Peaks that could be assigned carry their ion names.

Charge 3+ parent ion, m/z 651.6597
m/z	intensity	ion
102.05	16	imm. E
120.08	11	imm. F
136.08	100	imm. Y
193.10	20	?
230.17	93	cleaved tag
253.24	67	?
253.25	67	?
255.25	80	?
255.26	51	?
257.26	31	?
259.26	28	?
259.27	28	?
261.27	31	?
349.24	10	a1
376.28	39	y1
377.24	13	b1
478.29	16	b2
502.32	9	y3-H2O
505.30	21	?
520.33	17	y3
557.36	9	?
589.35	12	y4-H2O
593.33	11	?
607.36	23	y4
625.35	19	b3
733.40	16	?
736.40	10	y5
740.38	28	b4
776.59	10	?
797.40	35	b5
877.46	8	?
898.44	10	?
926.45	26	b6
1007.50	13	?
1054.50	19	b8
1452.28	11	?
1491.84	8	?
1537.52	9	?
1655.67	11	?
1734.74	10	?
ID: (tmt)-FTFN(deam)GEAGYESGSK(tmt) (confident)
Formula: C82[13C]8H131N17[15N]2O29; Precursor error: +0.2 ppm; Matched intensity: 47%; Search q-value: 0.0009; From protein: Uncharacterized protein (MGAL_10B007857, A0A8B6DKJ4); Position in protein: 132-145; Precursor neutral mass: 1951.957 Da; Order taken from the database: A7-G8, G12-S13

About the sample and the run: The sample was obtained from Mytilus galloprovincialis. Experimental condition: material: oocytes; multiplexed conditions: seawater control, DMSO 1.5 M, ethylene glycol 1.5 M, each cryoprotectant with flash freezing or monitored slow freezing; fraction: 3. Enzyme: trypsin. Spectra were acquired on LTQ Orbitrap Elite.